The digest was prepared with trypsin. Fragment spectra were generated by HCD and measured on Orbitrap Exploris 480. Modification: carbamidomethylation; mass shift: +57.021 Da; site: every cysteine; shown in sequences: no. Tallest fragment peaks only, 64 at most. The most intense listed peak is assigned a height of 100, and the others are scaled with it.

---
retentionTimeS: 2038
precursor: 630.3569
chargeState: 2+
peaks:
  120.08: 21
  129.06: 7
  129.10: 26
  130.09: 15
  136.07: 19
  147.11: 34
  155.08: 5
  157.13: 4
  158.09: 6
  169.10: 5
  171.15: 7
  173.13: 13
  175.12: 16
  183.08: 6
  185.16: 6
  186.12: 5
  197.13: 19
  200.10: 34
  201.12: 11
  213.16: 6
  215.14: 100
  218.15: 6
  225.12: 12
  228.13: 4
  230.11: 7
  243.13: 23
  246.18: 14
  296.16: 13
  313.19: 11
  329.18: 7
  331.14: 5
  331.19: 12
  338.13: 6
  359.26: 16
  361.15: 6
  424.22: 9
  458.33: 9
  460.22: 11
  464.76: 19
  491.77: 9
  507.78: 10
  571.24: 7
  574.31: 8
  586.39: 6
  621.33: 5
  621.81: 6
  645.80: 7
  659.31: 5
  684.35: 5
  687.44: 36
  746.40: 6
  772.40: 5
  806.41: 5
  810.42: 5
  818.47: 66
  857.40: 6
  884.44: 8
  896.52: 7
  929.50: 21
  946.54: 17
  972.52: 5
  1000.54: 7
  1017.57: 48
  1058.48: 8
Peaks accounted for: 147.11 y1 | 246.18 y2 | 359.26 y3 | 458.33 y4 | 586.39 y5 | 687.44 y6 | 818.47 y7 | 946.54 y8 | 1017.57 y9 | 243.13 b2 | 129.10 y1-H2O | 130.09 y1-NH3 | 929.50 y8-NH3 | 464.76 y8-H2O²⁺ | 1000.54 y9-NH3 | 225.12 b2-H2O | 296.16 b3-H2O | 424.22 b4-H2O | 215.14 a2 | 185.16 internal VI-CO | 200.10 internal AQ | 213.16 internal VI | 228.13 internal QV | 230.11 internal TQ | 313.19 internal IAQ | 329.18 internal TQV | 361.15 internal QMT | 460.22 internal MTQV
Candidate: EIAQMTQVIVK - 99%
Calculated monoisotopic mass: 1258.6955 Da
Intensity explained: 67%
Cleavages seen: 9 of 10
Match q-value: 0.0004
Neutral mass: 1258.699 Da
Order not fixed by the main ion series: E1-I2